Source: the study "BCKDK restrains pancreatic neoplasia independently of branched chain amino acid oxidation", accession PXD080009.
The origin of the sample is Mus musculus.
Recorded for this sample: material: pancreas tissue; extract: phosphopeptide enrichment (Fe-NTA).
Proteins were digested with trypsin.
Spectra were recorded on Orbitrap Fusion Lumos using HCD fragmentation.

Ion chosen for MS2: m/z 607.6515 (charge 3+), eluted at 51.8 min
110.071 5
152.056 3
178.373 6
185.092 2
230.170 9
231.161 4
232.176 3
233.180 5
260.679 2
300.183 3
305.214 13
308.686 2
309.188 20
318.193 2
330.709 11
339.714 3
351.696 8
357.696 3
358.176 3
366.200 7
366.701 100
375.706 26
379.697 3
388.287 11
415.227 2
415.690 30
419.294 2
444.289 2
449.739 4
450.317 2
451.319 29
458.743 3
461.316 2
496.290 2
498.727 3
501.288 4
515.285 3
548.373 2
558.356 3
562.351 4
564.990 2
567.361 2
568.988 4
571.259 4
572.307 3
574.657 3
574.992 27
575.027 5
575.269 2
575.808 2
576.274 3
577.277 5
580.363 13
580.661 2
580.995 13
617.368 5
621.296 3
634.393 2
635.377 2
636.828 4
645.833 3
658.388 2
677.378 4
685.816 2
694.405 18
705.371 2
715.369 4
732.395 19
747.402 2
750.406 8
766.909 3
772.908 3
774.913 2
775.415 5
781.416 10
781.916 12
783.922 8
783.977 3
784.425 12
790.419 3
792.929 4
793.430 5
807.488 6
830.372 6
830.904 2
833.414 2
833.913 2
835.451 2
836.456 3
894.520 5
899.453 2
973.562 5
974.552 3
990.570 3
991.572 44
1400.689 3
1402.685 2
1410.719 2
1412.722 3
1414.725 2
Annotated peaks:
y1 +K(tmtpro) 451.319
y2 +E 580.363
y3 +N 694.405
y4 +L 807.488
y5 +S 894.520
y6 +P 991.572
y6(2+) 496.290
b1 +(tmtpro)-R 461.316
b1(2+) 231.161
b3(2+) +SS(ph) 358.176
b4 +D 830.372
b4(2+) 415.690
b8(2+) 621.296
b9(2+) +E 685.816
y2-H2O 562.351
y3-NH3 677.378
y6-H2O 973.562
y6-NH3 974.552
b3-H3PO4 617.368
b3-H3PO4(2+) 309.188
b4-H3PO4 732.395
b4-H3PO4(2+) 366.701
b5-H3PO4(2+) 415.227
b6-H3PO4(2+) 458.743
b6-H2O(2+) 498.727
b7-H3PO4(2+) 515.285
b8-H3PO4(2+) 572.307
b9-H3PO4(2+) 636.828
precursor-H3PO4(3+) 574.992
internal PS 185.092
intact tag 305.214
Match: (tmtpro)-RSS(ph)DPSLNEK(tmtpro) (tentative, 55%) or (tmtpro)-RS(ph)SDPSLNEK(tmtpro) (tentative, 40%)
Source protein: Phosphatidylinositol-3,5-bisphosphate 3-phosphatase MTMR3 (Mtmr3, Q8K296)
Location: 631-640